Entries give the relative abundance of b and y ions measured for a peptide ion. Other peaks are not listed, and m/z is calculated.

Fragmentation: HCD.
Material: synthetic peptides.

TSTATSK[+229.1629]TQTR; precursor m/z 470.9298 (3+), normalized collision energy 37
175.119 = 15 = y1
189.087 = 25 = b2
276.167 = 6 = y2
404.225 = 5 = y3
431.769 = 14 = y5++
475.285 = 45 = y6++
505.273 = 17 = y4
525.809 = 94 = y7++
561.327 = 83 = y8++
611.851 = 100 = y9++
655.367 = 35 = y10++

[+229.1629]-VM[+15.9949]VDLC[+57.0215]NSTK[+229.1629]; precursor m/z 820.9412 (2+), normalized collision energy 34
329.239 = 100 = b1
376.276 = 51 = y1
476.274 = 21 = b2
477.323 = 22 = y2
564.355 = 20 = y3
575.342 = 7 = b3
678.398 = 18 = y4
690.369 = 23 = b4
803.453 = 7 = b5
838.429 = 19 = y5
951.513 = 36 = y6
963.484 = 3 = b6
1066.540 = 16 = y7
1077.527 = 2 = b7
1164.559 = 1 = b8
1165.608 = 9 = y8
1265.607 = 1 = b9
1312.644 = 4 = y9

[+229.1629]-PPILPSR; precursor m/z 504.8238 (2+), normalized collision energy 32
175.119 = 93 = y1
262.151 = 2 = y2
327.223 = 9 = b1
359.204 = 24 = y3
424.276 = 2 = b2
472.288 = 8 = y4
537.360 = 46 = b3
585.372 = 5 = y5
650.444 = 100 = b4
682.425 = 59 = y6
834.529 = 25 = b6

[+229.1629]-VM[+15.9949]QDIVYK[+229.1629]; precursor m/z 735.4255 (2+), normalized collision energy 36
329.239 = 88 = b1
376.276 = 74 = y1
476.274 = 11 = b2
539.339 = 100 = y2
604.333 = 2 = b3
638.407 = 62 = y3
719.360 = 31 = b4
751.492 = 76 = y4
832.444 = 18 = b5
866.518 = 32 = y5
931.512 = 14 = b6
994.577 = 23 = y6
1094.575 = 6 = b7
1141.612 = 6 = y7

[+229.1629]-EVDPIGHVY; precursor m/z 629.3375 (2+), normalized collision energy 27
281.150 = 4 = y2
359.213 = 2 = b1
418.208 = 6 = y3
458.281 = 2 = b2
489.266 = 100 = b7++
538.801 = 39 = b8++
573.308 = 55 = b3
670.361 = 6 = b4
685.367 = 14 = y6
783.445 = 22 = b5
840.466 = 64 = b6
977.525 = 5 = b7

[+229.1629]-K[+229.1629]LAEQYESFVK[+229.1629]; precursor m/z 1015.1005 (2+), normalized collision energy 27
376.276 = 100 = y1
475.344 = 31 = y2
587.428 = 50 = b1
622.413 = 15 = y3
660.882 = 6 = b7++
700.512 = 21 = b2
704.398 = 4 = b8++
709.445 = 44 = y4
771.549 = 17 = b3
777.932 = 12 = b9++
827.466 = 20 = b10++
838.487 = 9 = y5
900.592 = 24 = b4
1001.551 = 13 = y6
1028.651 = 15 = b5
1129.609 = 15 = y7
1191.714 = 7 = b6
1258.652 = 9 = y8
1320.756 = 17 = b7
1329.689 = 14 = y9
1407.788 = 6 = b8
1442.773 = 15 = y10
1554.857 = 9 = b9
1653.925 = 15 = b10

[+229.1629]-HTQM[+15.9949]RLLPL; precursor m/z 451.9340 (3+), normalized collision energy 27
229.155 = 58 = y2
298.671 = 2 = b3++
342.239 = 1 = y3
367.229 = 6 = b1
450.240 = 6 = b5++
468.277 = 1 = b2
506.782 = 18 = b6++
563.324 = 100 = b7++
758.459 = 1 = y6

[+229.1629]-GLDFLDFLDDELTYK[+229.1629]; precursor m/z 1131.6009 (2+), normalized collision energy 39
287.192 = 26 = b1
376.276 = 32 = y1
400.276 = 15 = b2
515.303 = 100 = b3
539.339 = 23 = y2
640.387 = 18 = y3
662.371 = 25 = b4
753.471 = 8 = y4
775.455 = 11 = b5
882.513 = 8 = y5
890.482 = 47 = b6
997.540 = 6 = y6
1037.551 = 9 = b7
1112.567 = 3 = y7
1150.635 = 3 = b8
1225.651 = 2 = y8
1265.661 = 4 = b9
1372.720 = 2 = y9
1380.688 = 5 = b10
1509.731 = 2 = b11

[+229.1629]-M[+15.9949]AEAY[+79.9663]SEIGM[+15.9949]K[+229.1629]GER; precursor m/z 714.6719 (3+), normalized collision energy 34
175.119 = 100 = y1
304.162 = 11 = y2
359.724 = 38 = y4++
361.183 = 25 = y3
377.206 = 34 = b1
433.242 = 14 = y5++
448.243 = 12 = b2
461.753 = 59 = y6++
518.295 = 94 = y7++
577.285 = 20 = b3
582.816 = 8 = y8++
626.332 = 8 = y9++
648.322 = 17 = b4
783.365 = 17 = y11++
883.405 = 27 = y13++
891.352 = 7 = b5
919.927 = 5 = b12++
984.448 = 14 = b13++
1107.427 = 18 = b7
1220.511 = 4 = b8

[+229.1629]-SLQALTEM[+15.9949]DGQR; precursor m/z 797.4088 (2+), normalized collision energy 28
175.119 = 15 = y1
303.178 = 1 = y2
317.202 = 20 = b1
360.199 = 100 = y3
430.286 = 20 = b2
475.226 = 4 = y4
558.345 = 25 = b3
622.261 = 7 = y5
629.382 = 20 = b4
742.466 = 24 = b5
843.514 = 10 = b6
852.352 = 4 = y7
965.436 = 5 = y8
972.556 = 12 = b7
1036.473 = 4 = y9
1119.592 = 2 = b8
1164.531 = 4 = y10
1234.619 = 12 = b9
1277.615 = 2 = y11
1419.699 = 2 = b11

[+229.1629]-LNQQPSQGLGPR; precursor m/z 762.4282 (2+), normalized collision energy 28
175.119 = 20 = y1
272.172 = 10 = y2
329.193 = 20 = y3
343.254 = 100 = b1
442.277 = 5 = y4
457.297 = 39 = b2
499.299 = 23 = y5
585.356 = 34 = b3
627.357 = 4 = y6
713.414 = 75 = b4
811.442 = 57 = y8
897.499 = 5 = b6
939.501 = 5 = y9
1067.559 = 3 = y10
1082.579 = 3 = b8
1181.602 = 12 = y11
1195.663 = 4 = b9
1252.685 = 2 = b10

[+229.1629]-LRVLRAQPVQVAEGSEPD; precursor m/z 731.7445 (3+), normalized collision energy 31
134.045 = 4 = y1
231.098 = 100 = y2
533.856 = 1 = b7++
631.917 = 2 = b9++
695.946 = 8 = b10++
745.480 = 8 = b11++
780.999 = 12 = b12++
845.520 = 15 = b13++
874.031 = 14 = b14++
917.547 = 16 = b15++
982.068 = 61 = b16++

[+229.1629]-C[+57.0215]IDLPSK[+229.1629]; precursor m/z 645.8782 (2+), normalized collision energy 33
376.276 = 13 = y1
390.201 = 33 = b1
463.308 = 4 = y2
503.285 = 13 = b2
560.361 = 68 = y3
618.312 = 100 = b3
673.445 = 69 = y4
731.396 = 32 = b4
788.472 = 16 = y5
828.449 = 2 = b5
901.556 = 9 = y6
915.481 = 2 = b6

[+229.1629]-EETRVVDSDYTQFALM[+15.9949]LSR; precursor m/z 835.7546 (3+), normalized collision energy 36
175.119 = 22 = y1
262.151 = 6 = y2
359.213 = 8 = b1
373.206 = 17 = b4++
375.235 = 6 = y3
422.740 = 3 = b5++
472.274 = 6 = b6++
488.255 = 19 = b2
522.270 = 3 = y4
529.788 = 100 = b7++
573.304 = 3 = b8++
589.303 = 3 = b3
630.817 = 97 = b9++
706.392 = 6 = y6
712.349 = 14 = b10++
762.873 = 11 = b11++
826.902 = 42 = b12++
853.460 = 8 = y7
900.436 = 25 = b13++
935.955 = 31 = b14++
992.497 = 11 = b15++
1009.504 = 3 = y17++
1058.568 = 6 = b7
1082.566 = 6 = y9
1122.556 = 3 = b17++
1245.630 = 8 = y10
1260.627 = 6 = b9
1423.690 = 3 = b10
1447.689 = 6 = y12